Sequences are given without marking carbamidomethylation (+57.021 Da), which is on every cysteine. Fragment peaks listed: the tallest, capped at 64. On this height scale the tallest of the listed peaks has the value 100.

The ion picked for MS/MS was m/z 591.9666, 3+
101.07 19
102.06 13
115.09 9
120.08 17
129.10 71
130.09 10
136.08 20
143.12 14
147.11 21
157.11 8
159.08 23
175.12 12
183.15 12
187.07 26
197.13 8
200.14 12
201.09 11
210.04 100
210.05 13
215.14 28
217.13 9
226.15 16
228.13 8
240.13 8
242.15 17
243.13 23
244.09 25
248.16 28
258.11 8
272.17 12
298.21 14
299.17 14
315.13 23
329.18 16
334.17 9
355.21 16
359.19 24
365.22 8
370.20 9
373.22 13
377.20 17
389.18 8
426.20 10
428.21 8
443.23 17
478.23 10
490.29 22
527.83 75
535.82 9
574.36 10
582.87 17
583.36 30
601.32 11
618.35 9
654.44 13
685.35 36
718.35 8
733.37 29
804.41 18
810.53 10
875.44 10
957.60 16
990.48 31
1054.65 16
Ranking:
1. LEKENAVDAADQLETK | 99%
PTMs: none | Chemical formula: C74H124N20O30 | Calculated monoisotopic mass: 1772.8792 Da | Error: -0.7 ppm
Peak identities:
129.10	y1-H2O
685.35	b6
990.48	y9
733.37	y6
248.16	y2
215.14	a2
359.19	y3-H2O
315.13	ENA internal
243.13	b2
490.29	y4
147.11	y1
101.07	Imm-Q
804.41	y7
443.23	KENA internal
377.20	y3
102.06	Imm-E
601.32	y5-NH3
875.44	y8
130.09	y1-NH3
334.17	b6-H2O^2
618.35	y5
258.11	DAA internal
428.21	ADQL internal

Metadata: Biological source: Macrostomum lignano. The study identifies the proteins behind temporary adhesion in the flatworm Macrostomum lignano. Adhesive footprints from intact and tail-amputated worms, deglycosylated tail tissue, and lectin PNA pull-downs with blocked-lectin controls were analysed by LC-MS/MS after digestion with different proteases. Sample details: strain: DV1. enzyme=trypsin. Acquisition: HCD on Q Exactive.